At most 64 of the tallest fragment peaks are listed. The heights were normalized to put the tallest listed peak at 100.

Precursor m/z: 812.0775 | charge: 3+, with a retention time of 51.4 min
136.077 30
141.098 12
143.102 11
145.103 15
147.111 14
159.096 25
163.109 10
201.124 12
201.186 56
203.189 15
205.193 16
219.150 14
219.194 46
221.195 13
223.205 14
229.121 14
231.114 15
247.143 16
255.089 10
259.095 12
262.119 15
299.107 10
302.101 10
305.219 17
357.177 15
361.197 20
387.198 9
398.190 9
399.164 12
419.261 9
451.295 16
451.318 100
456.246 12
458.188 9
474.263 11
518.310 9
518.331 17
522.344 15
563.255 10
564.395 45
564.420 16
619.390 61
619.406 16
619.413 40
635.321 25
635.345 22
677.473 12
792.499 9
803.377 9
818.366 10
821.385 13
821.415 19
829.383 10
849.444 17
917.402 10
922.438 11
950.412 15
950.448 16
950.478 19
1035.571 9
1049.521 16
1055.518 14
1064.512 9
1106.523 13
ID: VFNLEEGGAFTFSGADDLLK[+304.2054] (0.90)
Molecular formula: C104[13C]7H168N25[15N]O35 | Precursor error: -10.8 ppm | Intensity explained: 23% | Bonds covered: 9 of 19 | Measured neutral mass: 2433.211 Da
Ions assigned: 451.318 (y1) | 564.395 (y2) | 635.345 (y9²⁺) | 247.143 (b2) | 219.150 (a2) | 677.473 (y3) | 474.263 (b4) | 829.383 (b8-NH3) | 518.310 (y7²⁺) | 1064.512 (b10) | 792.499 (y4) | 1035.571 (y7)

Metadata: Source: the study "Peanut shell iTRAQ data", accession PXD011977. The sample is from Arachis hypogaea. Experimental condition: run type: fraction series; material: shell; extract: high-pH reversed-phase peptide fraction; itraq channels: mixed treatment conditions. Enzyme used for proteolysis: trypsin. The peptides were measured on TripleTOF 5600.